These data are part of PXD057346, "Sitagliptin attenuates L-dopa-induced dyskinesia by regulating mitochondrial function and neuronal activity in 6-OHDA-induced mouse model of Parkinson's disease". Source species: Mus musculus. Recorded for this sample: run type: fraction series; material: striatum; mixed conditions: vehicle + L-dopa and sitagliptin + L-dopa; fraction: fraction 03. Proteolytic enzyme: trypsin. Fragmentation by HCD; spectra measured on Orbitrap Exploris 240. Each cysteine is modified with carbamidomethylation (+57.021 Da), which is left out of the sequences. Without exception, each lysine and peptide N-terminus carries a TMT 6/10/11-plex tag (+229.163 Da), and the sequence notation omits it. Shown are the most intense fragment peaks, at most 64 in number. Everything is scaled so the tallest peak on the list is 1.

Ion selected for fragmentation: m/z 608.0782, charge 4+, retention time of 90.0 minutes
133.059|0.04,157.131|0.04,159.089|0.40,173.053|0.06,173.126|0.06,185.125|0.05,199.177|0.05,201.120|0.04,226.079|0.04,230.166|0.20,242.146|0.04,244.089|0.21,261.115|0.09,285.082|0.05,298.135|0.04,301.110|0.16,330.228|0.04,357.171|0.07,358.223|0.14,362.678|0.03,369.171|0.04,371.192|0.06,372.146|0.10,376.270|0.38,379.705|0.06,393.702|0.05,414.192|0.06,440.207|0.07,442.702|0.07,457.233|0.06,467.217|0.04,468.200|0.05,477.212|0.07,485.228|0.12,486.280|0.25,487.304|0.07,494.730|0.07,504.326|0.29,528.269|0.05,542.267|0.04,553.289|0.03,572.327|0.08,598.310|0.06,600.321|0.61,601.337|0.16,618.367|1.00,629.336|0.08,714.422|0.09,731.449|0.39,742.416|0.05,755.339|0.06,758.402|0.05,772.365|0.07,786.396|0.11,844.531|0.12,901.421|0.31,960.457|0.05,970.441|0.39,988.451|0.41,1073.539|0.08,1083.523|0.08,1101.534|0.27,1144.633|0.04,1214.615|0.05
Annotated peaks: 618.367 (y3) | 600.321 (b3) | 988.451 (b6) | 159.089 (imm. W) | 731.449 (y4) | 970.441 (b6-18) | 376.270 (y1) | 901.421 (b5) | 504.326 (y2) | 1101.534 (b7) | 486.280 (b2) | 244.089 (DQ internal) | 230.166 (tag ion) | 301.110 (GDQ internal) | 601.337 (y3-17) | 358.223 (b1) | 844.531 (y5) | 786.396 (b4) | 372.146 (AGDQ internal) | 714.422 (y4-17) | 572.327 (a3) | 1083.523 (b7-18) | 1073.539 (a7) | 487.304 (y2-17) | 357.171 (DQL internal) | 173.053 (GD internal) | 173.126 (SL-28 internal) | 414.192 (GDQL internal) | 185.125 (IA internal) | 1214.615 (b8) | 960.457 (a6) | 758.402 (a4) | 201.120 (SL internal) | 242.146 (QL internal) | 330.228 (a1) | 1144.633 (y8) | 157.131 (IA-28 internal)
Peptide call: QQNWDSLIAGDQLINQK [0.99]
Share of listed intensity explained: 82%
Cleavages seen: 14 of 16
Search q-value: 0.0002
From protein: Synaptojanin-1 (Synj1, Q8CHC4)
Observed mass: 2428.284 Da
Order not shown by the fragments: G10-Q12